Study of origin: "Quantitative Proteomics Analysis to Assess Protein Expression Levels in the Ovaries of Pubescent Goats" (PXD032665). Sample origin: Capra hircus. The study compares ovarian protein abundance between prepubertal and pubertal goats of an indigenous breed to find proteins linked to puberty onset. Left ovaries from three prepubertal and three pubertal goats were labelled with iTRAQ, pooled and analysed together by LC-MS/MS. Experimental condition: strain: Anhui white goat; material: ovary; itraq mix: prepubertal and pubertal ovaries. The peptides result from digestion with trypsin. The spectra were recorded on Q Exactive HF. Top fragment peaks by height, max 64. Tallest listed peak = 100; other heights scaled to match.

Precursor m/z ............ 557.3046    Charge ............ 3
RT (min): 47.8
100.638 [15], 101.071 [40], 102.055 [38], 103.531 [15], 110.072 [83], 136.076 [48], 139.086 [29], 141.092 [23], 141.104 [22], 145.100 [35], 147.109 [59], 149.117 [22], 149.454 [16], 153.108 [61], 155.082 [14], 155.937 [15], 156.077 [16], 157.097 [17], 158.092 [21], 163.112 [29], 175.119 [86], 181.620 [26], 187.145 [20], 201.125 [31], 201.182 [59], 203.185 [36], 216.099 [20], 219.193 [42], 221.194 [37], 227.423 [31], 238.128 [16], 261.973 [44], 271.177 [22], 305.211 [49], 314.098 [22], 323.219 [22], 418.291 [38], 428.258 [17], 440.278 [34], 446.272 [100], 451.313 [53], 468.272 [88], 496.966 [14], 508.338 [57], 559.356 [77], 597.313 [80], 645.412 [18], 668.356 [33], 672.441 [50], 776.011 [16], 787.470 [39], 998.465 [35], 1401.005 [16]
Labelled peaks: 101.071 [imm Q], 102.055 [imm E], 136.076 [imm Y], 158.092 [y(1)-NH3], 175.119 [y(1)], 271.177 [y(2)-NH3], 305.211 [tag ion], 428.258 [y(4)-H2O], 440.278 [a(1)], 446.272 [y(4)], 468.272 [b(1)], 559.356 [y(5)], 597.313 [b(2)], 668.356 [b(3)], 672.441 [y(6)], 787.470 [y(7)], 998.465 [b(6)]
Candidate peptides:
* [iTRAQ8plex]-YEASQDLLGTLR (confidence 0.99)
Elemental formula: C66[13C]7H120N19[15N]O24 | Precursor error: -4.2 ppm | Matched intensity: 44% | Precursor neutral mass: 1668.892 Da